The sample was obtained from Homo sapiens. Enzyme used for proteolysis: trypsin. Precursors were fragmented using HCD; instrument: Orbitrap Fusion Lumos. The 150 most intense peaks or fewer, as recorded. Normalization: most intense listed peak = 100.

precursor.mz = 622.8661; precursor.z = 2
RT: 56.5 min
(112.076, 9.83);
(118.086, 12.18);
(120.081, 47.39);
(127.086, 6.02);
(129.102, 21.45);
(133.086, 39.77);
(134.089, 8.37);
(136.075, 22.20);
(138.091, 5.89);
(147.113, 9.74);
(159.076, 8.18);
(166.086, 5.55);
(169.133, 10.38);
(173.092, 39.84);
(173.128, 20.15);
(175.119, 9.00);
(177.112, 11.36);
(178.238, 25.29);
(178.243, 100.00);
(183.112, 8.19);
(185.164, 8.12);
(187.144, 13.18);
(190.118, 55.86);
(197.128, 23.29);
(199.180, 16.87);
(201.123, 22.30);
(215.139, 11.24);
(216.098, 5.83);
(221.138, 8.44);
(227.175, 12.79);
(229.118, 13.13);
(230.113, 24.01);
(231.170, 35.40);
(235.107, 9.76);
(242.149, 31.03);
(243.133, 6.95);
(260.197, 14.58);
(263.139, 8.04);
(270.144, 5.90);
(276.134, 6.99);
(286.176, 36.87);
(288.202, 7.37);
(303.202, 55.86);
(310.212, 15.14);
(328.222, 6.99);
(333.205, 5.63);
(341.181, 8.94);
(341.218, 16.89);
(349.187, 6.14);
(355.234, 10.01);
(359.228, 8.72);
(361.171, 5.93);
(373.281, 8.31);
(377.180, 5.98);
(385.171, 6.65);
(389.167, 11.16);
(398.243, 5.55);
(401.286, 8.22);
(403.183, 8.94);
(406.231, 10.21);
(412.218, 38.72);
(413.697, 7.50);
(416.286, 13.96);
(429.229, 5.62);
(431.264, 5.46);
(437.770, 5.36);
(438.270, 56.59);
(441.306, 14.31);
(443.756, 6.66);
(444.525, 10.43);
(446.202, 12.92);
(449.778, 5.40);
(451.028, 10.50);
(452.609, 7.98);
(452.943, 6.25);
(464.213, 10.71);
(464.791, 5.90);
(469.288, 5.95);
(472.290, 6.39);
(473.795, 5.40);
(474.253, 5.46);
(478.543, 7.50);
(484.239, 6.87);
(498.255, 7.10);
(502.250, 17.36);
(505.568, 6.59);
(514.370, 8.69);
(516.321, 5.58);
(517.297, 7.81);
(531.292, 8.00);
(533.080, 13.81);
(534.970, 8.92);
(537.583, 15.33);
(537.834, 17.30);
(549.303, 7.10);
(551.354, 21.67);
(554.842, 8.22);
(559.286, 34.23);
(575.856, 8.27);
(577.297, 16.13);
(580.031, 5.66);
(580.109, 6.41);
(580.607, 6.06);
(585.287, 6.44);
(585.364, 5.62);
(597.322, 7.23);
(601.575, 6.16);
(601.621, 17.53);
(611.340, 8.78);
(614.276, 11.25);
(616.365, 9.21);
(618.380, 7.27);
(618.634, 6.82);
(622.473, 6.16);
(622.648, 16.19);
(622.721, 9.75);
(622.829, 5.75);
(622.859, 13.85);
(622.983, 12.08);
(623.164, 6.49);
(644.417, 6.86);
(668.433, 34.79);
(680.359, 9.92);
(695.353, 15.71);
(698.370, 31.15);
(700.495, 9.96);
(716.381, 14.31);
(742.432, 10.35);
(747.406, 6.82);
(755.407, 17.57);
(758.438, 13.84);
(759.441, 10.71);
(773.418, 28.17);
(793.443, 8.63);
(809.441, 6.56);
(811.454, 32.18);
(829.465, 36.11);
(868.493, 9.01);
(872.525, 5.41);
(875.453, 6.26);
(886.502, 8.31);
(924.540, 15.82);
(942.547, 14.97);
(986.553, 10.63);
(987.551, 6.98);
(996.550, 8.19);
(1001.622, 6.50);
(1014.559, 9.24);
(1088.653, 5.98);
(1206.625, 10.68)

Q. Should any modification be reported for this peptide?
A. No modifications to list.

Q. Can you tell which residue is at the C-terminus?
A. V, that is, valine.

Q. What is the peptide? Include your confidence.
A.
* TGAFSIPVIQIV (confidence 99%)

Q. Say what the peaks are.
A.
mz,ion
118.086,y1 +V
231.170,y2 +I
359.228,y3 +Q
668.433,y6 +PVI
159.076,b2 +TG
230.113,b3 +A
377.180,b4 +F
464.213,b5 +S
577.297,b6 +I
773.418,b8 +PV
886.502,b9 +I
1014.559,b10 +Q
341.218,y3-H2O
446.202,b5-H2O
559.286,b6-H2O
755.407,b8-H2O
868.493,b9-H2O
996.550,b10-H2O
349.187,a4
549.303,a6
120.081,immonium F

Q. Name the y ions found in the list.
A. y1, y2, y3 and y6.